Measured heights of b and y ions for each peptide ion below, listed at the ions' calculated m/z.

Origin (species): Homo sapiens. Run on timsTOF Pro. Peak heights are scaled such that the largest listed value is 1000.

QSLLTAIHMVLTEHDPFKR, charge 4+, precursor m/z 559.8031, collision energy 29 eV
515.259/1000 [y(8)(2+)]
686.856/705 [y(11)(2+)]
621.336/563 [y(10)(2+)]
755.385/537 [y(12)(2+)]
450.282/432 [y(3)]
1142.595/426 [y(9)]
547.335/395 [y(4)]
662.362/326 [y(5)]
464.735/221 [y(7)(2+)]

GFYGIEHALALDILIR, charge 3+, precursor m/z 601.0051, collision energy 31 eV
288.203/1000 [y(2)]
997.640/979 [y(9)]
632.375/831 [y(11)(2+)]
401.287/771 [y(3)]
926.603/757 [y(8)]
629.398/662 [y(5)]
717.427/561 [y(13)(2+)]
742.482/541 [y(6)]
798.959/534 [y(14)(2+)]
514.371/514 [y(4)]
813.519/500 [y(7)]
988.489/439 [b(9)]
804.367/372 [b(7)]
875.405/142 [b(8)]

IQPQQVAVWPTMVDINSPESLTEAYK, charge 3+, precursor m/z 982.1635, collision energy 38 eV
864.494/1000 [b(8)]
1352.170/611 [y(24)(2+)]
519.261/503 [y(9)(2+)]
1124.547/481 [y(10)]
381.213/400 [y(3)]
1050.573/400 [b(9)]
1037.515/395 [y(9)]
694.388/362 [b(6)]
1238.590/346 [y(11)]
1248.674/286 [b(11)]
1379.714/168 [b(12)]
783.388/49 [y(14)(2+)]

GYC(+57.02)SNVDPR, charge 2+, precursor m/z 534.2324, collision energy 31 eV
272.172/1000 [y(2)]
687.342/475 [y(6)]
847.373/413 [y(7)]
600.310/337 [y(5)]
681.266/251 [b(6)]
486.267/246 [y(4)]
468.155/153 [b(4)]
387.199/120 [y(3)]
381.123/117 [b(3)]
796.293/101 [b(7)]
582.198/82 [b(5)]

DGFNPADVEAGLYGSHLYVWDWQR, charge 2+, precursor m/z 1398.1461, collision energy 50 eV
889.432/1000 [y(6)]
1349.601/948 [b(13)]
1016.432/896 [b(10)]
717.284/854 [b(7)]
816.352/785 [b(8)]
1165.579/707 [y(8)]
1186.537/672 [b(12)]
1052.495/646 [y(7)]
1389.670/552 [y(10)]
790.363/328 [y(5)]

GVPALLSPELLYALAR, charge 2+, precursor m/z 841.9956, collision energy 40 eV
438.271/1000 [b(5)]
1045.604/771 [y(9)]
1245.720/635 [y(11)]
1132.636/612 [y(10)]
1358.804/382 [y(12)]
551.355/371 [b(6)]
638.387/329 [b(7)]
706.425/224 [y(6)]

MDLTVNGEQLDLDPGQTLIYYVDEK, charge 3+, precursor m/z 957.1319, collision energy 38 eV
713.367/1000 [y(12)(2+)]
572.300/711 [y(9)(2+)]
461.206/631 [b(4)]
674.318/545 [b(6)]
560.275/487 [b(5)]
988.440/487 [b(9)]
1216.551/460 [b(11)]
827.422/444 [y(14)(2+)]
1369.674/438 [y(24)(2+)]
653.314/422 [y(5)]
1042.546/412 [y(8)]
1541.715/406 [b(14)]
490.251/390 [y(4)]
816.377/390 [y(6)]
391.182/385 [y(3)]
860.382/358 [b(8)]
276.155/353 [y(2)]
1271.652/348 [y(10)]
1444.662/342 [b(13)]
1540.753/337 [y(13)]
1155.560/289 [y(20)(2+)]
1328.673/289 [y(11)]
1005.507/283 [y(17)(2+)]
636.330/267 [y(10)(2+)]
1143.593/267 [y(9)]
1101.525/262 [b(10)]
929.461/219 [y(7)]
1255.619/193 [y(22)(2+)]
1425.726/182 [y(12)]

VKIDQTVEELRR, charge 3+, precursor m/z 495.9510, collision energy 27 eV
629.841/1000 [y(10)(2+)]
351.698/614 [y(5)(2+)]
573.299/599 [y(9)(2+)]
515.786/450 [y(8)(2+)]
228.171/337 [b(2)]
693.889/317 [y(11)(2+)]
444.304/309 [y(3)]
902.505/309 [y(7)]
784.456/301 [b(7)]
801.458/233 [y(6)]
702.389/221 [y(5)]
573.347/161 [y(4)]
1030.564/145 [y(8)]

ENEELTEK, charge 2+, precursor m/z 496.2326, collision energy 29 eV
748.372/1000 [y(6)]
490.287/799 [y(4)]
276.155/726 [y(2)]
619.330/586 [y(5)]
845.352/520 [b(7)]
377.203/475 [y(3)]
862.415/346 [y(7)]
716.310/307 [b(6)]

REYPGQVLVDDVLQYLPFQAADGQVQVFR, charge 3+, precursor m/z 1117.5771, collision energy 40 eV
731.347/1000 [b(6)]
888.452/912 [b(15)(2+)]
1155.082/816 [y(20)(2+)]
1157.595/792 [b(10)]
1131.084/736 [b(19)(2+)]
943.500/592 [b(8)]
1272.622/544 [b(11)]
421.256/480 [y(3)]
731.875/344 [y(13)(2+)]
948.490/344 [y(8)]
944.994/320 [b(16)(2+)]
869.949/88 [y(15)(2+)]

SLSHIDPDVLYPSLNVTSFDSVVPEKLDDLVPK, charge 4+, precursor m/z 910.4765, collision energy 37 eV
964.473/1000 [b(9)]
719.911/865 [y(13)(2+)]
1200.139/839 [y(22)(2+)]
539.282/832 [b(10)(2+)]
620.814/832 [b(11)(2+)]
1153.646/749 [y(10)]
944.999/619 [y(17)(2+)]
994.533/606 [y(18)(2+)]
865.405/581 [b(8)]
1240.621/516 [b(11)]
653.325/490 [b(6)]
686.372/413 [y(6)]
1077.557/368 [b(10)]
1151.612/355 [y(21)(2+)]
456.318/290 [y(4)]

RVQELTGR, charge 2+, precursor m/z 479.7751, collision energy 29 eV
626.362/1000 [b(5)]
575.315/557 [y(5)]
256.177/544 [b(2)]
333.188/506 [y(3)]
513.278/500 [b(4)]
703.373/500 [y(6)]
727.410/411 [b(6)]
802.442/399 [y(7)]

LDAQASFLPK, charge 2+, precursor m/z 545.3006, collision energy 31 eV
790.446/1000 [y(7)]
428.214/883 [b(4)]
662.387/738 [y(6)]
976.510/708 [y(9)]
733.352/534 [b(7)]
861.483/476 [y(8)]
591.350/243 [y(5)]

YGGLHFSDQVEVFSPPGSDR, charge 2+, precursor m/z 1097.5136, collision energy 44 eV
715.337/1000 [y(7)]
862.405/1000 [y(8)]
528.257/890 [b(5)]
675.325/878 [b(6)]
1090.516/768 [y(10)]
961.474/610 [y(9)]
762.357/549 [b(7)]
628.305/342 [y(6)]